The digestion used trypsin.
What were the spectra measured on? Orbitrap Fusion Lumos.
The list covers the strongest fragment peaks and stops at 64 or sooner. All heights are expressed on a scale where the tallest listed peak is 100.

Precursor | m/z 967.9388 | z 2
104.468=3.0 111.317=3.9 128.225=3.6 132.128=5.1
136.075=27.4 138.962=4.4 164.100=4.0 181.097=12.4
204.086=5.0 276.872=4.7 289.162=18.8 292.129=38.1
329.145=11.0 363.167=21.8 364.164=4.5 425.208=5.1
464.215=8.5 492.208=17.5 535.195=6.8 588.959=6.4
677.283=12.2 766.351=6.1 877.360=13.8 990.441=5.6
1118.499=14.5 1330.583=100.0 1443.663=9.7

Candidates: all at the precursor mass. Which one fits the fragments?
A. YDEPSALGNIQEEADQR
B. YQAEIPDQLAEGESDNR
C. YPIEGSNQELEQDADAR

Option: B; peptide: YQAEIPDQLAEGESDNR. For the b and y ions, the match counts are 0 for A, 10 for B and 0 for C.

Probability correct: 99%
Annotated peaks: 136.075 -> Y immonium, 289.162 -> y2, 292.129 -> b2, 329.145 -> QAE internal, 363.167 -> b3, 464.215 -> a4, 492.208 -> b4, 677.283 -> y6, 877.360 -> y8, 990.441 -> y9, 1118.499 -> y10, 1330.583 -> y12, 1443.663 -> y13